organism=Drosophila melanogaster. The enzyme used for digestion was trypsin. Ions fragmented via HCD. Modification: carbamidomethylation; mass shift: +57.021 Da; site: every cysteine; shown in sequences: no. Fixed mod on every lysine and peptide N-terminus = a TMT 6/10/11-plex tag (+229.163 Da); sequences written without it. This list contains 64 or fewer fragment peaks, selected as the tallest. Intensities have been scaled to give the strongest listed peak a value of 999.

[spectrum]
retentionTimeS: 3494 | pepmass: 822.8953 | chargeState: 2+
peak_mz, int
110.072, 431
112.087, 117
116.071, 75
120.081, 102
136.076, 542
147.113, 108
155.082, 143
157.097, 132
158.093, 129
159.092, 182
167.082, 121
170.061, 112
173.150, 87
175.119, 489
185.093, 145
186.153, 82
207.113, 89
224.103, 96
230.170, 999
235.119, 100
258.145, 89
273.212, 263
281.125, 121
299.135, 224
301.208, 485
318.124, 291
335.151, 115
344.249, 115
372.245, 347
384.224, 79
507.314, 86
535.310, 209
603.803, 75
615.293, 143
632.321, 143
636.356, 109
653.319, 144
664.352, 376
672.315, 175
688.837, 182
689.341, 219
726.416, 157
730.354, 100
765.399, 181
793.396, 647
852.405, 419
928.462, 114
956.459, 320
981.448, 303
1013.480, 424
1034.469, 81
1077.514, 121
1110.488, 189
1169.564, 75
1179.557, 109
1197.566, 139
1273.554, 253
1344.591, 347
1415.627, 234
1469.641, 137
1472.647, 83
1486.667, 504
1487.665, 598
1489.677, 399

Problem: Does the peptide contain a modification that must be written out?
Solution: No, nothing to report.

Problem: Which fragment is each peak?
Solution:
230.170,tag ion
793.396,b5
136.076,Y immonium
175.119,y1
301.208,b1
1013.480,b7
852.405,y7
664.352,b4
372.245,b2
1344.591,y11
956.459,b6
981.448,y8
318.124,y2-NH3
273.212,a1
1273.554,y10
689.341,y6
535.310,b3
1110.488,y9
765.399,a5
672.315,y6-NH3
185.093,internal PS
615.293,y5-NH3
632.321,y5
155.082,internal GP
1197.566,b9
157.097,internal PS-CO
158.093,y1-NH3
167.082,internal PS-H2O
112.087,R-NH3 immonium
344.249,a2
335.151,y2
928.462,a6
636.356,a4
1179.557,b9-H2O
507.314,a3
1169.564,a9

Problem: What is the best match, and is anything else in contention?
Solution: AAYEEYGPSICR
ID confidence: 99%